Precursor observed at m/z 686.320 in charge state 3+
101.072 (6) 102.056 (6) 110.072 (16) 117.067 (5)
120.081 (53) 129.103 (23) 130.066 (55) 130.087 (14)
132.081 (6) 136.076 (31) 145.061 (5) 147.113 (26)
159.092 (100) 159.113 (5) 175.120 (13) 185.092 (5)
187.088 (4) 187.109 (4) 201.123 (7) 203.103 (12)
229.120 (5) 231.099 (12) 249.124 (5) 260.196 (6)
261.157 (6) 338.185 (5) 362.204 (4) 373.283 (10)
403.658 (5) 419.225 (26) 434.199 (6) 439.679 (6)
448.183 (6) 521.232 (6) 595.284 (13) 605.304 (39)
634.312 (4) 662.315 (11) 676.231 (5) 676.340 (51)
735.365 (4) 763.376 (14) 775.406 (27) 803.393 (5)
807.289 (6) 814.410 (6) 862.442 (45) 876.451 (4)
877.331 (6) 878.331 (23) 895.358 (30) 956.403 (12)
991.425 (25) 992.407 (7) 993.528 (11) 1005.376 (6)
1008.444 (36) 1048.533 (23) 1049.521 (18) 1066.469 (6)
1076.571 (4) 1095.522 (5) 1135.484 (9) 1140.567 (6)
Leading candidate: QEQAHDDAIWSVAWGTNK as its M+1 isotope
Certainty: 0.90
Other possibilities: -
Modifications: none
Calculated mass: 2054.9446 Da
Share of listed intensity explained: 58%
Backbone bonds with an ion: 10 of 17
Source protein: Superkiller complex protein 8 (SKIC8, Q9GZS3)
Location: 11-28
Precursor neutral mass: 2055.938 Da (M+1 peak)
Fragment assignments:
- 159.092: W immonium
- 676.340: y6
- 862.442: y8
- 605.304: y5
- 1008.444: b9
- 895.358: b8
- 775.406: y7
- 419.225: y4
- 147.113: y1
- 991.425: b9-NH3
- 1048.533: y9
- 129.103: y1-H2O
- 878.331: b8-NH3
- 110.072: H immonium
- 130.087: y1-NH3
- 261.157: y2
- 102.056: E immonium
- 807.289: b7-NH3
- 101.072: a1
- 448.183: b8^2
- 877.331: b8-H2O
- 403.658: b7-H2O^2
- 159.113: int. SV-CO
- 362.204: y3
- 187.109: int. SV

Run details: Sample source (organism): Homo sapiens. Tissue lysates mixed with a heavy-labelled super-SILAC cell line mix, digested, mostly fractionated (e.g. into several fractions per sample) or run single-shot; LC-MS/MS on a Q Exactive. Experimental condition: material: cell line. Peptides were produced with trypsin as the protease. Fragmented using HCD.